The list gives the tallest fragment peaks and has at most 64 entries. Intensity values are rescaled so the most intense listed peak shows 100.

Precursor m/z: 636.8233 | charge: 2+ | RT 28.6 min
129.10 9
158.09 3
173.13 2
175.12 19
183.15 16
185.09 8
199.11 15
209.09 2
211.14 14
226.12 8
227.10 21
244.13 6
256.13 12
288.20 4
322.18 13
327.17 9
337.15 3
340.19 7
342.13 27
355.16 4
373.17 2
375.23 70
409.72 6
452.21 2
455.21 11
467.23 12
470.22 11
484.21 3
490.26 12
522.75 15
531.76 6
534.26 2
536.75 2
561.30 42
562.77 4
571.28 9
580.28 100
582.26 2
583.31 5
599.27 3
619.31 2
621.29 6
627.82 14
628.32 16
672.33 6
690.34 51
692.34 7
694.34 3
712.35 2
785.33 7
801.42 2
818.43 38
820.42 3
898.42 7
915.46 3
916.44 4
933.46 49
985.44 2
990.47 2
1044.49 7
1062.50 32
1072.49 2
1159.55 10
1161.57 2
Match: LPEDKEADSLR, probability 99%
Calculated mass: 1271.6357 Da
Error: -2.9 ppm
Matched intensity: 88%
Marked peaks:
580.28,y10²⁺
375.23,y3
690.34,y6
933.46,y8
561.30,y5
818.43,y7
1062.50,y9
342.13,PED internal
227.10,PE internal
175.12,y1
628.32,prec-H2O²⁺+i
183.15,a2
522.75,y9-H2O²⁺
199.11,PE-CO internal
627.82,prec-H2O²⁺
211.14,b2
322.18,b3-H2O
490.26,y4
467.23,y8²⁺
470.22,PEDK internal
455.21,b4
1159.55,y10
571.28,y10-H2O²⁺
1044.49,y9-H2O
340.19,b3
898.42,b8
531.76,y9²⁺
244.13,DK internal
409.72,y7²⁺
672.33,y6-H2O
583.31,b5
916.44,y8-NH3
288.20,y2
355.16,EDK-H2O internal
694.34,b6-H2O
599.27,PEDKE internal
158.09,y1-NH3
915.46,y8-H2O
373.17,EDK internal
712.35,b6
985.44,b9
209.09,PE-H2O internal
801.42,y7-NH3

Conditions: Species of origin: Homo sapiens. Which fragmentation method? HCD.